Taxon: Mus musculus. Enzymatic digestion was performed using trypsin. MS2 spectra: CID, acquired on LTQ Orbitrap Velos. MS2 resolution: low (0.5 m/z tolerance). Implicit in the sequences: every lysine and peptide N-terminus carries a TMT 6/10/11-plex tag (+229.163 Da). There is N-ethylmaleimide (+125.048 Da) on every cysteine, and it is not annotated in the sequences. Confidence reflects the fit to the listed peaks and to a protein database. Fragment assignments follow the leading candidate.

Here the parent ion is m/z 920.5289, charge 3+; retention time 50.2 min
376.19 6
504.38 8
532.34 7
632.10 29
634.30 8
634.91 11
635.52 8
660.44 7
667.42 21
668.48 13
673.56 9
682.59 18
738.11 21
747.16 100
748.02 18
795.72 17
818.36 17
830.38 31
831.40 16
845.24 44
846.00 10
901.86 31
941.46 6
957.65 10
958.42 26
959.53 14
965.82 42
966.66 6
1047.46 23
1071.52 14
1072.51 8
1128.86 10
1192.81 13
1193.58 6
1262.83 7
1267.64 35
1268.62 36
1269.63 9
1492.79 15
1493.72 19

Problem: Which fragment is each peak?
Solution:
- y1, 376.19
- y2, 504.38
- y3, 667.42
- y4, 830.38
- y5, 958.42
- y6, 1071.52
- y8, 1267.64
- y8++, 634.30
- b5++, 532.34
- b7, 1262.83
- b7++, 632.10
- b8++, 682.59
- b9, 1492.79
- b9++, 747.16
- b10++, 795.72
- b11++, 845.24
- b12++, 901.86
- b13++, 965.82
- b14++, 1047.46
- b15++, 1128.86
- b16++, 1192.81
- y5-NH3, 941.46
- b8-H2O++, 673.56
- b9-H2O++, 738.11
- y4 isotope, 831.40
- y5 isotope, 959.53
- y6 isotope, 1072.51

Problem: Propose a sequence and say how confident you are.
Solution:
  LKAYEAQTEPVLQYYQK, 99%

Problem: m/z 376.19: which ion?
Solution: The m/z 376.19 peak is y1, meaning the last residue (K), charge 1+.

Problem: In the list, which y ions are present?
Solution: y1, y2, y3, y4, y5, y6 and y8.

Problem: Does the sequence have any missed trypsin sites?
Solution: 1 left uncut: after K2.

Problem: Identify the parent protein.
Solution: GTP:AMP phosphotransferase AK3, mitochondrial (Ak3, Q9WTP7), residues 173 to 189.